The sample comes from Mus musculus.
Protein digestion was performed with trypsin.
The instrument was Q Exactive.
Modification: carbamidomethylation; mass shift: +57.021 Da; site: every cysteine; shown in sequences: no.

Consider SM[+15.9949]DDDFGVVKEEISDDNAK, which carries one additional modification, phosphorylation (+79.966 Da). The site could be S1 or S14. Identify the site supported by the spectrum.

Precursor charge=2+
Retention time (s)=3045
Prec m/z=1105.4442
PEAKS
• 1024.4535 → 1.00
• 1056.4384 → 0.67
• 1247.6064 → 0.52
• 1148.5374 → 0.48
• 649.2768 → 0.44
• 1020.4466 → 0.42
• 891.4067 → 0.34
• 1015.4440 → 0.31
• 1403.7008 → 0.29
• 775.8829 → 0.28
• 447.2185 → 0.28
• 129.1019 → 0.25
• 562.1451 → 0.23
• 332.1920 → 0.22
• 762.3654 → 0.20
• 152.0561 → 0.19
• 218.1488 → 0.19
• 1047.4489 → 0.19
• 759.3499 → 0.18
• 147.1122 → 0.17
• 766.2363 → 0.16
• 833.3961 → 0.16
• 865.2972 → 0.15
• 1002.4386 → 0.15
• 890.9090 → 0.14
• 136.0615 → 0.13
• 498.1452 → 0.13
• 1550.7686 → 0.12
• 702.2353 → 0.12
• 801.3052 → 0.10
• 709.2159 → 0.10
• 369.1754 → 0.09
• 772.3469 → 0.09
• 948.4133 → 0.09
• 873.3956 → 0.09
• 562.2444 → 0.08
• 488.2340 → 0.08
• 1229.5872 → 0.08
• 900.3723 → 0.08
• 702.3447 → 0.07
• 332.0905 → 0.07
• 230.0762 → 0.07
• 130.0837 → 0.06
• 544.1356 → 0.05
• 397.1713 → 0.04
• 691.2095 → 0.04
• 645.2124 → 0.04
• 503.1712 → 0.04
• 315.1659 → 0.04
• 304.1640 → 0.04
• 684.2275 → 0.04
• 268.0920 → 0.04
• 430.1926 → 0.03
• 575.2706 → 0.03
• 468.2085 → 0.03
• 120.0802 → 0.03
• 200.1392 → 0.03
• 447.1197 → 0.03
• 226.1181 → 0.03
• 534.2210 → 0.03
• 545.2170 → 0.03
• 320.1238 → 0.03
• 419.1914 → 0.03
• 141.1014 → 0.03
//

Putting the modification on S1 matches y6 at 649.2768, y10 at 1148.5374 and y11 at 1247.6064; putting it on S14 does not. With the modification at S1, the peptide reads S[+79.9663]M[+15.9949]DDDFGVVKEEISDDNAK.

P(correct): 99%
Peak assignments: 120.08 [Imm-F] | 129.10 [y1-H2O] | 130.08 [y1-NH3] | 147.11 [y1] | 200.14 [y2-H2O] | 218.15 [y2] | 230.08 [int. DN] | 304.16 [int. FGV] | 315.17 [y3-NH3] | 320.12 [int. DFG] | 332.09 [b3-H3PO4] | 332.19 [y3] | 419.19 [int. DFGV] | 430.19 [y4-NH3] | 447.12 [b4-H3PO4] | 447.22 [y4] | 545.22 [y5-NH3] | 562.15 [b5-H3PO4] | 562.24 [y5] | 649.28 [y6] | 702.34 [y13 2+] | 709.22 [b6-H3PO4] | 762.37 [y7] | 766.24 [b7-H3PO4] | 775.88 [y14 2+] | 833.40 [y15 2+] | 865.30 [b8-H3PO4] | 873.40 [y8-H2O] | 890.91 [y16 2+] | 891.41 [y8] | 948.41 [y17 2+] | 1002.44 [y9-H2O] | 1020.45 [y9] | 1056.44 [precursor-H3PO4 2+] | 1148.54 [y10] | 1229.59 [y11-H2O] | 1247.61 [y11] | 1403.70 [y13] | 1550.77 [y14]